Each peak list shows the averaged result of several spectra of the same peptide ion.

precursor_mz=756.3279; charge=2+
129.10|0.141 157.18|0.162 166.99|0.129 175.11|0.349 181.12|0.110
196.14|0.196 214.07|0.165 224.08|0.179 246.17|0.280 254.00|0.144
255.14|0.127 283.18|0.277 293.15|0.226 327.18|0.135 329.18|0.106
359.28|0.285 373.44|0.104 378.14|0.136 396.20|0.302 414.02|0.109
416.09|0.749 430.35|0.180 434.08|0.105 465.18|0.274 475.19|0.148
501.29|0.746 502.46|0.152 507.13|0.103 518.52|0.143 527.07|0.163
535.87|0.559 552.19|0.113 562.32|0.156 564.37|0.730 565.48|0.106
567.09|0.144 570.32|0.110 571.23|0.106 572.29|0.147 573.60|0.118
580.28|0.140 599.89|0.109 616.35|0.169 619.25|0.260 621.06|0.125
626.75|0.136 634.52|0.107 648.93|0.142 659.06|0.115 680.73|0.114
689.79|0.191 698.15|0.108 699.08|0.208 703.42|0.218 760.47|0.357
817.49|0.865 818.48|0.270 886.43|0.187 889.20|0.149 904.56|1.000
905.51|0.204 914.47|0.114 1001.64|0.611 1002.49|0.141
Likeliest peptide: QASGS(ph)PSGGSDAAIAR
Probability: 95%
Explained intensity: 51%
Order not fixed by the main ion series: Q1-S5
Peak assignments: 904.56 -> y10 | 817.49 -> y9 | 501.29 -> y5 | 564.37 -> y13-H3PO4 2+ | 1001.64 -> y11 | 535.87 -> y12-H3PO4 2+ | 760.47 -> y8 | 175.11 -> y1 | 359.28 -> y3 | 246.17 -> y2 | 818.48 -> y9 13C | 703.42 -> y7 | 905.51 -> y10 13C | 430.35 -> y4 | 616.35 -> y6 | 157.18 -> y1-H2O | 502.46 -> y5 13C | 1002.49 -> y11 13C | 580.28 -> a6 | 327.18 -> b4-NH3

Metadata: Species: Zea mays. These are HCD spectra. Low-resolution MS/MS; allow 0.5 m/z on fragment masses.